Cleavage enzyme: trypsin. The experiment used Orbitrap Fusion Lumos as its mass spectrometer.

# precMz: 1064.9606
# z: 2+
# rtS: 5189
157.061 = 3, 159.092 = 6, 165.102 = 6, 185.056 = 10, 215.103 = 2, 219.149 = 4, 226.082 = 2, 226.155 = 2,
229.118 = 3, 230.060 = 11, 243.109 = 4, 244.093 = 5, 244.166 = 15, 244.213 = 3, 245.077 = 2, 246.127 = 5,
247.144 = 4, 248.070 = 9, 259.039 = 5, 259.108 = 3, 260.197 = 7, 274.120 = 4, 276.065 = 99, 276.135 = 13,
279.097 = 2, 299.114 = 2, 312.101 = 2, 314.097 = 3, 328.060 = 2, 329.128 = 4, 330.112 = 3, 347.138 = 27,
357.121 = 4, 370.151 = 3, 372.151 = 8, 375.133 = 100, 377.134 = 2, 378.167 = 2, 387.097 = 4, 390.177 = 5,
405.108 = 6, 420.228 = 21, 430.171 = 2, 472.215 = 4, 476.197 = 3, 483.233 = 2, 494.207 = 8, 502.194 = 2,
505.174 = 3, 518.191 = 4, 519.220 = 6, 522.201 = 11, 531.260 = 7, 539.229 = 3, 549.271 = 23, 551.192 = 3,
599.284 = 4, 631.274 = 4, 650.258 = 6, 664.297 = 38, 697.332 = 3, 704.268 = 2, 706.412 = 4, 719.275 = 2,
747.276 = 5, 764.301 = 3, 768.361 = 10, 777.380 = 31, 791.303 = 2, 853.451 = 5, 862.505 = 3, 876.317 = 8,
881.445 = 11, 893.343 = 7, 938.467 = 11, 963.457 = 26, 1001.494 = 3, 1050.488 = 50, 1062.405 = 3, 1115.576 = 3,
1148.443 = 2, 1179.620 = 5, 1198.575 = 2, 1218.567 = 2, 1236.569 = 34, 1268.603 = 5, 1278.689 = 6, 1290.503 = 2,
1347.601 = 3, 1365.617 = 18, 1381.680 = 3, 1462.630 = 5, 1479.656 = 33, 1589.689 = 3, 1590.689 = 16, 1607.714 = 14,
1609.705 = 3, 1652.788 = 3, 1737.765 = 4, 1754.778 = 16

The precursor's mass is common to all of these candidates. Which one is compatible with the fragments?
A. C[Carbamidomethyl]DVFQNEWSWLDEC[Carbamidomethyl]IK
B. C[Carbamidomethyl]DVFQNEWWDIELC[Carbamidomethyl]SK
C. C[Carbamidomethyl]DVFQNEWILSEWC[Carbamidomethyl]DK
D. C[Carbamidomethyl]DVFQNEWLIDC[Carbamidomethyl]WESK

Best fit: A
The b and y ions that match come to 18 for A, 12 for B, 12 for C and 13 for D.

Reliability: 0.99
Explained peaks:
159.09  W immonium
215.10  internal DV
219.15  internal VF-CO
226.08  internal NE-H2O
229.12  internal LD
243.11  internal QN
244.09  internal NE
245.08  internal DE
247.14  internal VF
248.07  a2
260.20  y2
274.12  internal WS
276.07  b2
276.14  internal FQ
347.14  a3
357.12  b3-H2O
372.15  internal QNE
375.13  b3
387.10  internal DEC[Carbamidomethyl]-H2O
390.18  internal FQN
405.11  internal DEC[Carbamidomethyl]
420.23  y3
430.17  internal NEW
494.21  a4
518.19  internal LDEC[Carbamidomethyl]
519.22  internal FQNE
522.20  b4
531.26  y4-H2O
549.27  y4
650.26  b5
664.30  y5
747.28  b6-NH3
764.30  b6
777.38  y6
876.32  b7-NH3
893.34  b7
963.46  y7
1050.49  y8
1062.41  b8-NH3
1148.44  b9-H2O
1218.57  y9-H2O
1236.57  y9
1347.60  y10-H2O
1365.62  y10
1462.63  y11-NH3
1479.66  y11
1589.69  y12-H2O
1590.69  y12-NH3
1607.71  y12
1737.77  y13-NH3
1754.78  y13